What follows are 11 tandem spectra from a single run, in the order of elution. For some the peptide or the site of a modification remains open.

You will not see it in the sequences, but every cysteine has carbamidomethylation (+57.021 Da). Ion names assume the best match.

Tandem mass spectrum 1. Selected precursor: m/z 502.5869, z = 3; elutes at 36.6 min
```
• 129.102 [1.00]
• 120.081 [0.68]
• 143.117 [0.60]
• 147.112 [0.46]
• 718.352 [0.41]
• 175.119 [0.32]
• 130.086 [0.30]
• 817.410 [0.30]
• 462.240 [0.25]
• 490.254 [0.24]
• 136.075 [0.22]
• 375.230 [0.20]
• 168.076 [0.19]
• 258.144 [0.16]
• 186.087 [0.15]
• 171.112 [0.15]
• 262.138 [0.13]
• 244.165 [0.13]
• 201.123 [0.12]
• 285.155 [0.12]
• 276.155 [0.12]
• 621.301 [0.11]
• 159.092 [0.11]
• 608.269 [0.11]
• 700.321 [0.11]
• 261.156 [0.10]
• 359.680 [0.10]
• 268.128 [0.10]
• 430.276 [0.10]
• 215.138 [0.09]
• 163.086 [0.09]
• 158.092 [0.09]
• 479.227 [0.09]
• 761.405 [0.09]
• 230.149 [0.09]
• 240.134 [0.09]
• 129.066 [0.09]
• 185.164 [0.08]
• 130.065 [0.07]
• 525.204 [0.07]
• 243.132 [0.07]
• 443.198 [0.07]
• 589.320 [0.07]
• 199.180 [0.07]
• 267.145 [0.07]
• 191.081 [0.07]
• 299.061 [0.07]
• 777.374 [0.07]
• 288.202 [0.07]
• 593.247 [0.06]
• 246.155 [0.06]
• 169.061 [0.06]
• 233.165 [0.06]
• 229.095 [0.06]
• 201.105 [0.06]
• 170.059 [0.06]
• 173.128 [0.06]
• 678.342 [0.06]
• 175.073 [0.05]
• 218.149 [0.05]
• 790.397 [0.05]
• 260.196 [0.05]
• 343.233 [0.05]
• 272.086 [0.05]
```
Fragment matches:
147.112 → y1 +K
262.138 → y2 +D
490.254 → y4 +N(deam)L
589.320 → y5 +V
817.410 → y7 +PM
171.112 → b2 +GL
258.144 → b3 +S
129.102 → y1-H2O
130.086 → y1-NH3
240.134 → b3-H2O
143.117 → a2
230.149 → a3
443.198 → PMVN(deam) internal
ID: GLSSDTKPMVN(deam)LDK
Est. probability: 99%
Molecular formula: C63H108N16O24S | Intensity explained: 39% | Cleavages seen: 7 of 13 | Source protein: SAP domain-containing ribonucleoprotein (Sarnp, Q9D1J3)

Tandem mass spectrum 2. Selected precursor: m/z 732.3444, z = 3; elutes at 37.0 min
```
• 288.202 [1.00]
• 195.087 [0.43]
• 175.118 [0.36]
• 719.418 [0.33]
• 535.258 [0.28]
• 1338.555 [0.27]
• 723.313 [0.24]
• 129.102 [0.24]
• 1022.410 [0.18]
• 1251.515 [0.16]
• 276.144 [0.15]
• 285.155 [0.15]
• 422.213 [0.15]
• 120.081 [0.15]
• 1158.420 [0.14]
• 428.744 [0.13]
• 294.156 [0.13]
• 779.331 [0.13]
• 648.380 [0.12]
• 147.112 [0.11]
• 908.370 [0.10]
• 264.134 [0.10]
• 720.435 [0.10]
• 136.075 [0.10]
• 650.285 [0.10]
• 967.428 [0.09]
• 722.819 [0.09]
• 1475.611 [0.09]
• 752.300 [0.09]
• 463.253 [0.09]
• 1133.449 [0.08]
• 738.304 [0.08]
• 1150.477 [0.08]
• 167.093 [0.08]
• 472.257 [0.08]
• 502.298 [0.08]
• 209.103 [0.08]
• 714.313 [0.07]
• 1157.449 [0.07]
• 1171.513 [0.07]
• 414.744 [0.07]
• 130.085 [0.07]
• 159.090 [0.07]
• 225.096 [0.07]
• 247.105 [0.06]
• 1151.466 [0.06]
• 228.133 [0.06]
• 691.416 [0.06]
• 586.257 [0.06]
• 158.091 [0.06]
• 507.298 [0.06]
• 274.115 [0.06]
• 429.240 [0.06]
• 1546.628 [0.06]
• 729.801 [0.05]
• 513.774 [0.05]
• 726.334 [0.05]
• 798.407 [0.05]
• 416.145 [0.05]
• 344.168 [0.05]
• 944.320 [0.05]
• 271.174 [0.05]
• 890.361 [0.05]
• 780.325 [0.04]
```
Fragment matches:
175.118 → y1 +R
535.258 → y4 +SSW
650.285 → y5 +D
779.331 → y6 +E
908.370 → y7 +E
1022.410 → y8 +N
1150.477 → y9 +Q
1251.515 → y10 +T
1338.555 → y11 +S
1475.611 → y12 +H
738.304 → y12^2
1546.628 → y13 +A
195.087 → b2 +HG
294.156 → b3 +V
422.213 → b4 +Q
648.380 → b6 +IL
719.418 → b7 +A
428.744 → b8^2 +H
472.257 → b9^2 +S
158.091 → y1-NH3
344.168 → y2-NH3
890.361 → y7-H2O
1133.449 → y9-NH3
729.801 → y12-NH3^2
276.144 → b3-H2O
463.253 → b9-H2O^2
513.774 → b10-H2O^2
167.093 → a2
726.334 → parent-NH3^3
209.103 → AH internal
225.096 → HS internal
228.133 → VQ internal
285.155 → GVQ internal
159.090 → immonium W
ID: HGVQILAHSTQNEEDSSWR selected as M+1
Est. probability: 99%
Molecular formula: C92H140N30O33 | Intensity explained: 55% | Cleavages seen: 14 of 18 | Source protein: Synaptonemal complex central element protein 1 (Syce1, Q9D495)

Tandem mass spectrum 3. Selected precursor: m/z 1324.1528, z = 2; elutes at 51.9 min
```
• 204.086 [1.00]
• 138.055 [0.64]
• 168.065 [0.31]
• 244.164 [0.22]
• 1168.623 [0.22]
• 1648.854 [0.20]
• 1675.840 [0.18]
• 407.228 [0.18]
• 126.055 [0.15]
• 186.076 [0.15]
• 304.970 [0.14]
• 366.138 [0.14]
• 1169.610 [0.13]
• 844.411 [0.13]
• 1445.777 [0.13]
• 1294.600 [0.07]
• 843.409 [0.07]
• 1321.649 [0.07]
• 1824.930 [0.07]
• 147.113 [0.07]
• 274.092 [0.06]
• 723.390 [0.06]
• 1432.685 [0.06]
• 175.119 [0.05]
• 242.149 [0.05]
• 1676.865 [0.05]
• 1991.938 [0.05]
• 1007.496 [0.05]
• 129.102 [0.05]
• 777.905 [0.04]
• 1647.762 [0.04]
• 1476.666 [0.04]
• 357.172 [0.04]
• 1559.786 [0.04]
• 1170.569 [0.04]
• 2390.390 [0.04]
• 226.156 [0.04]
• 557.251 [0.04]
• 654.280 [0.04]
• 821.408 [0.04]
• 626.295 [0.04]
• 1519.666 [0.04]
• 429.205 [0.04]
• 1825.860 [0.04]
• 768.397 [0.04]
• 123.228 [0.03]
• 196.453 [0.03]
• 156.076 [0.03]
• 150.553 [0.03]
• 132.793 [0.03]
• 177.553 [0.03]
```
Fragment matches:
147.113 → y1 +K
244.164 → y2 +P
407.228 → y3 +Y
1321.649 → y12
1675.840 → y15 +PKE
242.149 → b2 +LQ
357.172 → b3 +D
557.251 → b5 +AE
129.102 → y1-H2O
1432.685 → y13-H2O
ID: LQDAELDSVPKEPSSTVNTEVYPK selected as M+1
Est. probability: 90%
Molecular formula: C115H184N28O43 | Intensity explained: 17% | Cleavages seen: 8 of 23 | Source protein: Synaptosomal-associated protein 29 (Snap29, Q9ERB0)

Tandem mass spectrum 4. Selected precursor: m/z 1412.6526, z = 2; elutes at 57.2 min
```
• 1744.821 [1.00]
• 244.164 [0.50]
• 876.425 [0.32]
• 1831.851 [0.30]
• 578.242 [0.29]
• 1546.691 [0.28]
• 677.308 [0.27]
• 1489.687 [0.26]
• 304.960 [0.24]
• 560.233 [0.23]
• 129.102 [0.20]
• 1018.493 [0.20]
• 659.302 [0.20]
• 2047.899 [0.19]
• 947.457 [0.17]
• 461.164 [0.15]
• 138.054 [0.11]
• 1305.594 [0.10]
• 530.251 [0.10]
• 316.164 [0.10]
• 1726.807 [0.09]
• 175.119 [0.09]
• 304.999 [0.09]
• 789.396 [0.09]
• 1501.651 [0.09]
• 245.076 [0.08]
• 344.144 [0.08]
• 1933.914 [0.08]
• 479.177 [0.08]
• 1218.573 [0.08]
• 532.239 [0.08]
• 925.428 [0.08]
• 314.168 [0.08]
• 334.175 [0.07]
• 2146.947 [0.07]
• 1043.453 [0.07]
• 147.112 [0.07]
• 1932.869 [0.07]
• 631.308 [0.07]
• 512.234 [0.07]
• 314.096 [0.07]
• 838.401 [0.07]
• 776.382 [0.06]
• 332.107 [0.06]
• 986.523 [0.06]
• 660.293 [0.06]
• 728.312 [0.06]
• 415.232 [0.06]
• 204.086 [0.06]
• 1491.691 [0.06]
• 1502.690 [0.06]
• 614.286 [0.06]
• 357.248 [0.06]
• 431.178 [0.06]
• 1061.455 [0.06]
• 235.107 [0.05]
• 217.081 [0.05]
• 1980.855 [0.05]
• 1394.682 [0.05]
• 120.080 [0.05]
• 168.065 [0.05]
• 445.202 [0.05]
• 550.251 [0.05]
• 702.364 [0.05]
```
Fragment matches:
147.112 → y1 +K
244.164 → y2 +P
357.248 → y3 +L
702.364 → y6 +SEE
789.396 → y7 +S
876.425 → y8 +S
947.457 → y9 +A
1018.493 → y10 +A
1218.573 → y12 +AE
1305.594 → y13 +S
1489.687 → y15 +PS
1546.691 → y16 +G
1744.821 → y18 +PT
1831.851 → y19 +S
1932.869 → y20 +T
2047.899 → y21 +D
2146.947 → y22 +V
314.168 → b3 +VVD
530.251 → b5 +ES
677.308 → b6 +F
776.382 → b7 +V
129.102 → y1-H2O
1726.807 → y18-H2O
512.234 → b5-H2O
659.302 → b6-H2O
1061.455 → b10-H2O
217.081 → ES internal
235.107 → SF internal
245.076 → DE internal
314.096 → DES-H2O internal
316.164 → SFV-H2O internal
332.107 → DES internal
334.175 → SFV internal
344.144 → VDE internal
431.178 → VDES internal
479.177 → DESF internal
120.080 → immonium F
ID: VVDESFVDTSPTGPSSAEAASSSEELPK selected as M+1
Est. probability: 99%
Molecular formula: C119H187N29O50 | Intensity explained: 70% | Cleavages seen: 19 of 27 | Source protein: DNA-directed RNA polymerase III subunit RPC8 (Polr3h, Q9D2C6)

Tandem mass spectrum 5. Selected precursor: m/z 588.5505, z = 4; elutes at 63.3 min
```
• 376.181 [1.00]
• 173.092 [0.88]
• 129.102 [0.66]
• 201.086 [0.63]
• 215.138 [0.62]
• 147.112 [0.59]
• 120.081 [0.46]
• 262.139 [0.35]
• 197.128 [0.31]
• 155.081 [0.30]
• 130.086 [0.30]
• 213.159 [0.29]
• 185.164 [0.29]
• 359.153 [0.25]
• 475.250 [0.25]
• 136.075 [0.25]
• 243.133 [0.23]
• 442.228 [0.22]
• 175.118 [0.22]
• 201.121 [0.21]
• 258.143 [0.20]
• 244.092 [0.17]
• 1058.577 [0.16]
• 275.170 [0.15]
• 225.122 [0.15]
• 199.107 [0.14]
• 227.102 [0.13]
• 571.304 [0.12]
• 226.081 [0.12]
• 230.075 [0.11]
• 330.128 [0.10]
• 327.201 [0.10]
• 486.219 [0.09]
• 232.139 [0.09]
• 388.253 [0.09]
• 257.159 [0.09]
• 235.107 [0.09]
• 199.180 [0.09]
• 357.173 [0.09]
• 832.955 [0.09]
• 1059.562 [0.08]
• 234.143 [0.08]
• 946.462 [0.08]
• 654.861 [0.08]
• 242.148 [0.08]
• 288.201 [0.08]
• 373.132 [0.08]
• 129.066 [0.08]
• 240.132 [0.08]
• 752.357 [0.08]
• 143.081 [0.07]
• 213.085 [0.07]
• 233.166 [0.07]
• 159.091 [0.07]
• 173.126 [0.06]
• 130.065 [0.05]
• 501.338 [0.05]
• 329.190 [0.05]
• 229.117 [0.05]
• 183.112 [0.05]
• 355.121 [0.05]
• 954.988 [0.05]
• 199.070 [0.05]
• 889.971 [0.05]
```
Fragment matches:
147.112 → y1 +K
275.170 → y2 +Q
388.253 → y3 +L
501.338 → y4 +L
1058.577 → y9
654.861 → y11^2 +HL
832.955 → y14^2 +ELN
889.971 → y15^2 +N
201.086 → b2 +AE
330.128 → b3 +E
129.102 → y1-H2O
130.086 → y1-NH3
257.159 → y2-H2O
258.143 → y2-NH3
173.092 → a2
355.121 → ENE-H2O internal
357.173 → LEN internal
373.132 → ENE internal
486.219 → ELEN internal
ID: AEELENELNHLGKENELLQK selected as M+1
Est. probability: 99%
Molecular formula: C100H164N28O37 | Intensity explained: 36% | Cleavages seen: 10 of 19 | Source protein: Girdin (Ccdc88a, Q5SNZ0)

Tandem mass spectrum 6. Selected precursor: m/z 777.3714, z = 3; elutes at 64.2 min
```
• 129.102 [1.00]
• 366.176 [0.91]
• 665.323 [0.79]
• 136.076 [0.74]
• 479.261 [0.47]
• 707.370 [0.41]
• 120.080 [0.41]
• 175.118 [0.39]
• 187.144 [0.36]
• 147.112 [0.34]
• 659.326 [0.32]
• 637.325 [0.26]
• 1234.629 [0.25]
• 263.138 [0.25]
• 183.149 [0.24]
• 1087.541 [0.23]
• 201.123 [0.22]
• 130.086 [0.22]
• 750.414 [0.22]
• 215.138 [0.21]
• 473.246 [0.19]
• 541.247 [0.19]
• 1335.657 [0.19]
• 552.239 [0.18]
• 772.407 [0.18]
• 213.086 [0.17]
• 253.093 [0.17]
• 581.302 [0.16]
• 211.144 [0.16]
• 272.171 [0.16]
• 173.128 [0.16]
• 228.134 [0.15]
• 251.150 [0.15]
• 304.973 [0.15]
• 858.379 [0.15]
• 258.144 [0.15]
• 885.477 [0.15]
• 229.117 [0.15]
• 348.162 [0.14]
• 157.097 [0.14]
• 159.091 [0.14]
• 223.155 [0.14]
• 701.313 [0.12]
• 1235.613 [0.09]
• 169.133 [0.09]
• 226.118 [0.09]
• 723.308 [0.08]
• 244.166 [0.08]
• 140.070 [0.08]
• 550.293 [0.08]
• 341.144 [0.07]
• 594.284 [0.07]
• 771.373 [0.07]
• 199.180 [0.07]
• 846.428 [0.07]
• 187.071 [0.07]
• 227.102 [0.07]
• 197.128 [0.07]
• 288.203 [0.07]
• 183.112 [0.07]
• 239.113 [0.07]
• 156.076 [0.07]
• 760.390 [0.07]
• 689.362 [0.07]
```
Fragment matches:
175.118 → y1 +R
272.171 → y2 +P
473.246 → y4 +SN
659.326 → y5 +W
772.407 → y6 +I
885.477 → y7 +L
1087.541 → y9 +SD
1234.629 → y10 +F
1335.657 → y11 +T
858.379 → b8
723.308 → b13^2
183.112 → b2-NH3
263.138 → b5-H2O^2
771.373 → parent-H2O^3
120.080 → immonium F
159.091 → immonium W
ID: KAVEN(deam)GEEHTFSDLIWSNPR
Est. probability: 75%

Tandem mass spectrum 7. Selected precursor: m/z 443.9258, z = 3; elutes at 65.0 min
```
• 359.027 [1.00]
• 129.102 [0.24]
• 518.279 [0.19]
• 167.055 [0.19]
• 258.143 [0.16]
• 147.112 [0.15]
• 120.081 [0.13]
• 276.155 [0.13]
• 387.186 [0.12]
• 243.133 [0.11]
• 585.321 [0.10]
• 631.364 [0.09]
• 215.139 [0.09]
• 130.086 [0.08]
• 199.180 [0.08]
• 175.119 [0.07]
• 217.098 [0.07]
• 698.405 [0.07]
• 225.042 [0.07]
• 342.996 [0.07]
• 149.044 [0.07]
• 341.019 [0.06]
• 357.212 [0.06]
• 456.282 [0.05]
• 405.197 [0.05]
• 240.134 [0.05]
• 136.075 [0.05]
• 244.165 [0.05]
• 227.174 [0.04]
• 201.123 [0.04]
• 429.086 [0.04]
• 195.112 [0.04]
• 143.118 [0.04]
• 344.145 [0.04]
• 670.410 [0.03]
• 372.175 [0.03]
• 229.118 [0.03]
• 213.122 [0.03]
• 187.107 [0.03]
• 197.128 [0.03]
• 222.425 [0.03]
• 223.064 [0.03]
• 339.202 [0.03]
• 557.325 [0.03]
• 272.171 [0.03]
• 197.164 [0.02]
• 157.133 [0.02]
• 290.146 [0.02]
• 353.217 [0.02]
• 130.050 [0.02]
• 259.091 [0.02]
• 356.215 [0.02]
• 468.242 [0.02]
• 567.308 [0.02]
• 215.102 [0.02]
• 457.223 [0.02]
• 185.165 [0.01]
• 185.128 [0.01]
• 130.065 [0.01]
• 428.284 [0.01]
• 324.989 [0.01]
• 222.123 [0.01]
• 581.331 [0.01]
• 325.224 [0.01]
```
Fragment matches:
147.112 → y1 +K
276.155 → y2 +E
405.197 → y3 +E
518.279 → y4 +L
631.364 → y5 +I
357.212 → b3 +KLD
456.282 → b4 +V
585.321 → b5 +E
698.405 → b6 +I
129.102 → y1-H2O
130.086 → y1-NH3
258.143 → y2-H2O
387.186 → y3-H2O
339.202 → b3-H2O
567.308 → b5-H2O
428.284 → a4
557.325 → a5
670.410 → a6
344.145 → DVE internal
356.215 → EII internal
372.175 → LEE internal
ID: KLDVEIILEEK selected as M+1
Est. probability: 99%
Molecular formula: C60H105N13O20 | Intensity explained: 38% | Cleavages seen: 8 of 10 | Source protein: mRNA cap guanine-N(7) methyltransferase (Rnmt, Q9D0L8)

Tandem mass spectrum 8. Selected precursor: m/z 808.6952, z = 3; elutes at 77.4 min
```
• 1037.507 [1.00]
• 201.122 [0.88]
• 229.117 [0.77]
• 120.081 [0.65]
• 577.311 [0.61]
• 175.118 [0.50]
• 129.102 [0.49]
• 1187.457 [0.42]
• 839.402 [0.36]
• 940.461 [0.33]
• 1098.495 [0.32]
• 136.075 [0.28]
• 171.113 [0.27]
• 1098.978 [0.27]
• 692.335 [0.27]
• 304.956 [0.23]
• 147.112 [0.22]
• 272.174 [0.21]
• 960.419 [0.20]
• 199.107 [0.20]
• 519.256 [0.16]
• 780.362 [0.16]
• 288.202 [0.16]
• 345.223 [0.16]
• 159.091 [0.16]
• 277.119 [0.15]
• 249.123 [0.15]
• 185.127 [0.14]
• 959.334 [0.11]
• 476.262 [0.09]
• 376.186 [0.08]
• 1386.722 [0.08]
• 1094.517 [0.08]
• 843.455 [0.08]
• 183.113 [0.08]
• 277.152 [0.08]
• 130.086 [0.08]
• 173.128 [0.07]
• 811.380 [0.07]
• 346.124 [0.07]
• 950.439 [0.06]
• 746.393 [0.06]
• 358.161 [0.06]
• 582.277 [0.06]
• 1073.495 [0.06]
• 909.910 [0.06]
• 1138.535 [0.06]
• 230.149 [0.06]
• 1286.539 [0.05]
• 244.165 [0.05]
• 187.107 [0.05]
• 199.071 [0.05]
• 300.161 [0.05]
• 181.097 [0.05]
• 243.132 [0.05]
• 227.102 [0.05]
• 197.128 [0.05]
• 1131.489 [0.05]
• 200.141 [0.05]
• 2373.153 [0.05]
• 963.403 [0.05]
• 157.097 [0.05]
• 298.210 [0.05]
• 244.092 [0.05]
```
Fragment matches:
175.118 → y1 +R
288.202 → y2 +L
345.223 → y3 +G
476.262 → y4 +M
577.311 → y5 +T
692.335 → y6 +D
839.402 → y7 +F
940.461 → y8 +T
1037.507 → y9 +P
519.256 → y9^2
1138.535 → y10 +T
909.910 → y16^2
960.419 → y17^2 +T
1098.495 → y19^2 +FE
229.117 → b2 +VE
376.186 → b3 +F
1187.457 → b10
1286.539 → b11 +V
201.122 → a2
171.113 → GL internal
181.097 → TP-H2O internal
199.107 → TP internal
249.123 → TF internal
277.119 → EF internal
120.081 → immonium F
ID: VEFETSEEVDVTPTFDTMGLR with a sodium ion in place of a proton (+21.982 Da); the site is not settled
Est. probability: 90%
Source protein: Eukaryotic initiation factor 4A-III (Eif4a3, Q91VC3)

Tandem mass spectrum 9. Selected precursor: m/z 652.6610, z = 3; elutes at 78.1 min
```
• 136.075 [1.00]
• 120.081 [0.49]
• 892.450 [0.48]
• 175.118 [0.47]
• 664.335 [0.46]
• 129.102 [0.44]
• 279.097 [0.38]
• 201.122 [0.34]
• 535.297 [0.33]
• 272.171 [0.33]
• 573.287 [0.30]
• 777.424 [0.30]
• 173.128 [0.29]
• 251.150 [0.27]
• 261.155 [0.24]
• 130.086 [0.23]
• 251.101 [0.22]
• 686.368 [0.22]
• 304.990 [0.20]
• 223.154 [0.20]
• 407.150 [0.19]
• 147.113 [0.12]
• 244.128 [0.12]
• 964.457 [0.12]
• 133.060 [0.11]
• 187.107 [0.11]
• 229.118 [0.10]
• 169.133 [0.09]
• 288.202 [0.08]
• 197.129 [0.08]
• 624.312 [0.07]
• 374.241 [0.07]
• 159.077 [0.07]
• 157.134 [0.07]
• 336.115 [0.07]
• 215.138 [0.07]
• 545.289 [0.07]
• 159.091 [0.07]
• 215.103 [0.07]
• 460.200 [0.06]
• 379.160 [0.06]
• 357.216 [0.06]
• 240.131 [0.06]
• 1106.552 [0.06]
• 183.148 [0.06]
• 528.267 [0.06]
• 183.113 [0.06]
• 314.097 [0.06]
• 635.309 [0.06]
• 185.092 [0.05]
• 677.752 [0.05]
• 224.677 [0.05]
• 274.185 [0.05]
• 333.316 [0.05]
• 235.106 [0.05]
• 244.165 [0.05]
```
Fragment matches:
175.118 → y1 +R
274.185 → y2 +V
535.297 → y4 +NF
664.335 → y5 +E
777.424 → y6 +I
892.450 → y7 +D
1106.552 → y9 +DV
635.309 → y10^2 +Y
244.128 → b2 +KD
460.200 → b4 +SE
573.287 → b5 +I
686.368 → b6 +L
964.457 → b8 +YD
545.289 → a5
187.107 → DV-CO internal
201.122 → DI-CO internal
215.103 → DV internal
229.118 → DI internal
251.101 → YD-CO internal
279.097 → YD internal
120.081 → immonium F
136.075 → immonium Y
ID: KDSEILYDVDIENFVR selected as M+1
Est. probability: 99%
Molecular formula: C87H135N21O30 | Intensity explained: 59% | Cleavages seen: 12 of 15 | Source protein: Leucine-rich repeats and immunoglobulin-like domains protein 2 (Lrig2, Q52KR2)

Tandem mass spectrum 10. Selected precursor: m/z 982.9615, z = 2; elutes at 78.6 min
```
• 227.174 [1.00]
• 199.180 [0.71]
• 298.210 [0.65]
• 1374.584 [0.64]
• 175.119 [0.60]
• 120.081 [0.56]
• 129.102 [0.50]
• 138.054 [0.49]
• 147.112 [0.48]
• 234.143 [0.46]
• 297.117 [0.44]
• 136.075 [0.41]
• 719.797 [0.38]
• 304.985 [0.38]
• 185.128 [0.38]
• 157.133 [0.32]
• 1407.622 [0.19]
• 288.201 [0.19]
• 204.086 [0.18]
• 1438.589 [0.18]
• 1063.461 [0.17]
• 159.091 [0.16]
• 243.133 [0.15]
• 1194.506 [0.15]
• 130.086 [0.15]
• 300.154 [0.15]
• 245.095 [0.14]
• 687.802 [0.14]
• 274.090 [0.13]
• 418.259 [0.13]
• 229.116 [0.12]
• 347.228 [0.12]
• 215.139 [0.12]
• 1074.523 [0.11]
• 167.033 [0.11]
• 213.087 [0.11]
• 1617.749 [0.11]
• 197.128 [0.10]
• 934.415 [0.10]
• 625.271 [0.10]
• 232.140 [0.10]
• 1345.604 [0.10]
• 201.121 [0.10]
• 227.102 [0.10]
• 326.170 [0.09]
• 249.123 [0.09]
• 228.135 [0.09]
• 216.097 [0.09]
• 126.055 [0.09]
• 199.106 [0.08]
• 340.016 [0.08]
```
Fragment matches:
175.119 → y1 +R
288.201 → y2 +I
934.415 → y7
1063.461 → y8 +E
1194.506 → y9 +M
1438.589 → y11 +PM(ox)
719.797 → y11^2
227.174 → b2 +LL
298.210 → b3 +A
1374.584 → y11-CH4SO
687.802 → y11-CH4SO^2
199.180 → a2
300.154 → ALD internal
326.170 → LDP internal
ID: LLALDPM(ox)MEQEMEEIR selected as M+1
Est. probability: 95%
Molecular formula: C82H138N20O29S3 | Intensity explained: 41% | Cleavages seen: 8 of 15 | Source protein: Serine/threonine-protein kinase 4 (Stk4, Q9JI11)

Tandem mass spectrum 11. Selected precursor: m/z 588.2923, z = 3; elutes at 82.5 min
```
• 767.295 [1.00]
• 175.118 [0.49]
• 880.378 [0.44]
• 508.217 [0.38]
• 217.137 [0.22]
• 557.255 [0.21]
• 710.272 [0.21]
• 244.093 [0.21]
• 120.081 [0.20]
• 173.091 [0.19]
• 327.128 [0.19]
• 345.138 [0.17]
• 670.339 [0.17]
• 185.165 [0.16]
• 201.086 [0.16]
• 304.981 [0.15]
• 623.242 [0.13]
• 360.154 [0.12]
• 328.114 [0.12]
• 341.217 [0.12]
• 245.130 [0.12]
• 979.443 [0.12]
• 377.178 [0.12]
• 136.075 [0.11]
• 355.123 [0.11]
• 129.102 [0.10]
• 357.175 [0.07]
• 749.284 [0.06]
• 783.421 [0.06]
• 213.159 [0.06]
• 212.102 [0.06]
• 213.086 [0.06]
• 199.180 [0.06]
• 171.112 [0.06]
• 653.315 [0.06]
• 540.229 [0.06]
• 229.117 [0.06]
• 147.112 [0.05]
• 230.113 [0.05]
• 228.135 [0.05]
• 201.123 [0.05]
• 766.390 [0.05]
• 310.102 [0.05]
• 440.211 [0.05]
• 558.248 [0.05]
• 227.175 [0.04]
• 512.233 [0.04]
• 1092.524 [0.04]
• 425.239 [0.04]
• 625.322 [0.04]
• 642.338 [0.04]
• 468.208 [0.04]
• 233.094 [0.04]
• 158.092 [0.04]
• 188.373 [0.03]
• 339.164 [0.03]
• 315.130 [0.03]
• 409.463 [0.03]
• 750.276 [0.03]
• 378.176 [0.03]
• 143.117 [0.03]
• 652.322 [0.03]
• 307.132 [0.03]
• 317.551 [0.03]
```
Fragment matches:
175.118 → y1 +R
377.178 → y3 +SD
508.217 → y4 +M
623.242 → y5 +D
710.272 → y6 +S
767.295 → y7 +G
880.378 → y8 +L
979.443 → y9 +V
1092.524 → y10 +L
201.086 → b2 +AE
557.255 → b5 +ENL
670.339 → b6 +L
783.421 → b7 +L
158.092 → y1-NH3
360.154 → y3-NH3
749.284 → y7-H2O
750.276 → y7-NH3
540.229 → b5-NH3
652.322 → b6-H2O
653.315 → b6-NH3
766.390 → b7-NH3
173.091 → a2
642.338 → a6
143.117 → LG-CO internal
171.112 → LG internal
185.165 → LV-CO internal
199.180 → LL-CO internal
213.159 → LV internal
227.175 → LL internal
228.135 → NL internal
244.093 → EN internal
339.164 → ENL-H2O internal
341.217 → NLL internal
357.175 → ENL internal
ID: AEENLLLVLGSDMSDR selected as M+1
Est. probability: 99%
Molecular formula: C73H124N20O28S | Intensity explained: 69% | Cleavages seen: 11 of 15 | Source protein: Conserved oligomeric Golgi complex subunit 4 (Cog4, Q8R1U1)

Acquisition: Species sampled: Mus musculus. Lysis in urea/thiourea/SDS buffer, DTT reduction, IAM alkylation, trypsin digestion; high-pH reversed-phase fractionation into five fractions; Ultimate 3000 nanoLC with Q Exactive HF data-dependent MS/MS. Sample details: material: male germ cells; fraction: fraction 1. For digestion, trypsin was used. The fragmentation method was HCD, and the measurements were made on Q Exactive HF.